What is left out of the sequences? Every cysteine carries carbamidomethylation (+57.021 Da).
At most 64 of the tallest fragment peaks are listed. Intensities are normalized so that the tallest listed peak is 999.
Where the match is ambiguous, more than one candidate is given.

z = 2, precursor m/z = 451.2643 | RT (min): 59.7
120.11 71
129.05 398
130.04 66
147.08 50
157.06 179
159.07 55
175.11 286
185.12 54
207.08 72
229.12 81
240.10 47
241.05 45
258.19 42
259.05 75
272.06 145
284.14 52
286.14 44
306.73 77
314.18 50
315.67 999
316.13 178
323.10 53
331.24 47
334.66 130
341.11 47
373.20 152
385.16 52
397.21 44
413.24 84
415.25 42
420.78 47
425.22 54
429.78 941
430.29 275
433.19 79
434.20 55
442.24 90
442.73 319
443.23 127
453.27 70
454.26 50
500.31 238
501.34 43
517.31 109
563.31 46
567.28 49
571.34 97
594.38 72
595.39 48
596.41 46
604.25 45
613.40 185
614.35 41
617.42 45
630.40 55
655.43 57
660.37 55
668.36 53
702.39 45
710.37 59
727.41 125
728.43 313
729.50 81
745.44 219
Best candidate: [Carbamyl]-LDLSVRR
Confidence: strong
Share of listed intensity explained: 59%
Bonds covered: 6 of 6
Order not shown by the fragments: none
Explained peaks:
175.11: y1 +R
331.24: y2 +R
430.29: y3 +V
517.31: y4 +S
630.40: y5 +L
315.67: y5 2+
745.44: y6 +D
373.20: y6 2+
157.06: b1 +[Carbamyl]-L
272.06: b2 +D
385.16: b3 +L
571.34: b5 +SV
727.41: b6 +R
314.18: y2-NH3
413.24: y3-NH3
500.31: y4-NH3
613.40: y5-NH3
728.43: y6-NH3
710.37: b6-NH3
129.05: a1
442.73: prec-H2O 2+
443.23: prec-NH3 2+
501.34: y4-NH3 iso1
614.35: y5-NH3 iso1
729.50: y6-NH3 iso1

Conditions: The sample was sourced from Homo sapiens. The proteins were cleaved with trypsin. Instrument: Orbitrap Fusion Lumos (fragmentation by HCD). Expect fragment mass errors of up to 0.5 m/z.